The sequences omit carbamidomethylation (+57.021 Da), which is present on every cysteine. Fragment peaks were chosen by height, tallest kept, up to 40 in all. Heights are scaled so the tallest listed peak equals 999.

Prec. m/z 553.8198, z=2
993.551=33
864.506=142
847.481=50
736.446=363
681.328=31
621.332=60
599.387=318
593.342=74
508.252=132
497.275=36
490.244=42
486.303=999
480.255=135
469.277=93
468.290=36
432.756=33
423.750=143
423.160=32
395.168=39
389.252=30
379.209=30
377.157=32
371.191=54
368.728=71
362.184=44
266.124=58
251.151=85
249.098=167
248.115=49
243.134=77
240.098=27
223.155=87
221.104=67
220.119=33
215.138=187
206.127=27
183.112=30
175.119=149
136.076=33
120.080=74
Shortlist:
#1 LEQHIPTIR	very strong, 99%
Modified residues: none; Chemical formula: C49H83N15O14; Calculated monoisotopic mass: 1105.6244 Da; Precursor error: +0.6 ppm; Matched intensity: 85%; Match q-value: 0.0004; Source protein: Aminotransferase family protein (Rmet_2513, Q1LKD6); Protein's organism: Cupriavidus metallidurans
Assigned peaks: [(175.119, "y1"), (389.252, "y3"), (486.303, "y4"), (599.387, "y5"), (736.446, "y6"), (368.728, "y6 2+"), (864.506, "y7"), (432.756, "y7 2+"), (993.551, "y8"), (497.275, "y8 2+"), (243.134, "b2"), (371.191, "b3"), (508.252, "b4"), (621.332, "b5"), (468.290, "y4-H2O"), (469.277, "y4-NH3"), (847.481, "y7-NH3"), (423.750, "y7-H2O 2+"), (490.244, "b4-H2O"), (215.138, "a2"), (480.255, "a4"), (593.342, "a5"), (223.155, "internal HI-CO"), (251.151, "internal HI"), (266.124, "internal QH"), (377.157, "internal EQH-H2O"), (379.209, "internal QHI"), (395.168, "internal EQH")]

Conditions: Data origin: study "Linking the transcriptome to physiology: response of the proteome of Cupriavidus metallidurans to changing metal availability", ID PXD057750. The material is from Cupriavidus metallidurans CH34. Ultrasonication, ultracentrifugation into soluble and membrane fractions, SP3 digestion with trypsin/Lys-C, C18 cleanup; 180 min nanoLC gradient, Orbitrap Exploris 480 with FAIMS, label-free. Experimental condition: medium: Tris-buffered mineral salt medium with sodium gluconate. The proteins were cleaved with trypsin. Precursors were fragmented using HCD; instrument: Orbitrap Exploris 480.